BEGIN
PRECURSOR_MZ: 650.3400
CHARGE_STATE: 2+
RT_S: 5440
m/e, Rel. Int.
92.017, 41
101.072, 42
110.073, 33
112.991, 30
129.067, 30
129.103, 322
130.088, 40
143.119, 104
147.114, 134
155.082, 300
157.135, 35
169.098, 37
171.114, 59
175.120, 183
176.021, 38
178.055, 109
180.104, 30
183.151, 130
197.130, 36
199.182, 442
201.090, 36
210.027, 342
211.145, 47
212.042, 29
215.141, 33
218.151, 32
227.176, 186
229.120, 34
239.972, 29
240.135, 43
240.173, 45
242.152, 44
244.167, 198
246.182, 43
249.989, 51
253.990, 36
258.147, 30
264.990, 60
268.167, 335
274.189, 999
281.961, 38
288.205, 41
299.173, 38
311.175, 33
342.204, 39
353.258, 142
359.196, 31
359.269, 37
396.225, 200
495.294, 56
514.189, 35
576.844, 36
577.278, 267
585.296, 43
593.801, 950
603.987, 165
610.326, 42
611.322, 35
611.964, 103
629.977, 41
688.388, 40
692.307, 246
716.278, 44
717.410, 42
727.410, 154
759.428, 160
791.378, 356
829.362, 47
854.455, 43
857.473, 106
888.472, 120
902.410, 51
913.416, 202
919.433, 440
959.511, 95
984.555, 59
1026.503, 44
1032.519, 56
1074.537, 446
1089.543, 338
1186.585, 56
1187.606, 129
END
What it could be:
* IPGIQVDGMDVR (firm, 99%)
PTMs: none
Precursor error: +0.1 ppm
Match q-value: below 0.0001
Neutral mass: 1298.665 Da
Stretches of unproven order: G8-D10
Peaks accounted for: 101.072 (imm(Q)), 143.119 (int(GI-CO)), 155.082 (int(PG)), 171.114 (int(GI)), 175.120 (y1), 183.151 (a2), 211.145 (b2), 240.173 (a3), 242.152 (int(IQ)), 268.167 (b3), 274.189 (y2), 299.173 (int(GIQ)), 396.225 (int(PGIQ)), 495.294 (int(PGIQV)), 577.278 (y5), 585.296 (y11-NH3^2), 593.801 (y11^2), 610.326 (int(PGIQVD)), 692.307 (y6), 791.378 (y7), 902.410 (y8-NH3), 919.433 (y8), 1026.503 (b10), 1032.519 (y9), 1089.543 (y10), 1186.585 (y11)
Probably co-isolated: ILDAEAAEEIVK (2+), giving 147.114 (y1), 227.176 (b2), 246.182 (y2), 342.204 (b3), 359.269 (y3), 688.388 (y6), 759.428 (y7), 888.472 (y8), 959.511 (y9), 1074.537 (y10)

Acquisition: Protease for the digest: trypsin. The peptides were measured on Q Exactive.